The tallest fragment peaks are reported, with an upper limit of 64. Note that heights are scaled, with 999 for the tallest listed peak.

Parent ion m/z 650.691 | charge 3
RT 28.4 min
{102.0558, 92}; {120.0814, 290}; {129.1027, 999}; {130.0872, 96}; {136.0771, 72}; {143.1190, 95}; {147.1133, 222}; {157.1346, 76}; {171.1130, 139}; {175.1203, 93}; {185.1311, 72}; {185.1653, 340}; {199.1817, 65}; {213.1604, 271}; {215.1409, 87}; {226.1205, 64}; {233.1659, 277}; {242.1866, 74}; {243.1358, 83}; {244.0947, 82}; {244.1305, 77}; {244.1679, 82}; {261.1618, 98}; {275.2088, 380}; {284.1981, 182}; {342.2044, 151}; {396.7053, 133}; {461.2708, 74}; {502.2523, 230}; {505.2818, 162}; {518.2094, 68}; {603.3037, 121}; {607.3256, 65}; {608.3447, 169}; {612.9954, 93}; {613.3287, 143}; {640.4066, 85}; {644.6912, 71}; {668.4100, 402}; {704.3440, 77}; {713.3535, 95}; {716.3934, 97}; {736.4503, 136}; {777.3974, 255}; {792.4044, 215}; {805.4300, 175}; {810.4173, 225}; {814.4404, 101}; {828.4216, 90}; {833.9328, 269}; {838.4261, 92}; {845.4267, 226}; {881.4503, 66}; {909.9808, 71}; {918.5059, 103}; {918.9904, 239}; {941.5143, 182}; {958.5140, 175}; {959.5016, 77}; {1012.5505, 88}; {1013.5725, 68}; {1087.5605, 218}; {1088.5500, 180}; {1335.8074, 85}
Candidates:
1. IGIIKDWDAKWFSDKK (confidence 99%)
Formula: C93H140N22O24
Theoretical neutral mass: 1949.0411 Da
Share of listed intensity explained: 49%
Backbone bonds with an ion: 11 of 15
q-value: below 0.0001
From protein: Small ribosomal subunit protein uS3 (rpsC, A0A6N7ILR6)
Neutral mass: 1949.051 Da
Residues whose order the peaks leave open: W7-D8, W11-D14
Peak annotations:
129.1027	y1-H2O
275.2088	y2
120.0814	imm F
833.9328	y13^2+
777.3974	y12^2+
918.9904	y15^2+
810.4173	y6
147.1133	y1
792.4044	y6-H2O
284.1981	b3
941.5143	b8
505.2818	y8^2+
613.3287	y15^3+ iso1
171.1130	b2
396.7053	y6-H2O^2+
130.0872	y1-NH3
143.1190	a2
713.3535	y11^2+
612.9954	y15^3+
838.4261	b14^2+
1012.5505	b9
640.4066	b6
704.3440	y11-H2O^2+
909.9808	y15-H2O^2+
644.6912	precursor-H2O^3+
Likely interfering peptide: VLEIELTPEEK, 2+, precursor 650.36. Ions: b2 213.1604, b3 342.2044, y4 502.2523, y5 603.3037, y7 845.4267, y8 958.5140, y9 1087.5605

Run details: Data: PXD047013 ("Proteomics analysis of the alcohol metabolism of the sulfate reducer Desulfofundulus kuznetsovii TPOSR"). Sample origin: Desulfofundulus sp. TPOSR. Experimental condition: strain: TPOSR (DSM 110707); genome: GCF_011393055.1; material: cells; treatment: lactate (20 mM) as electron donor; time: mid-exponential phase. Proteolysis: trypsin. Which instrument and fragmentation? Orbitrap Exploris 480 and HCD.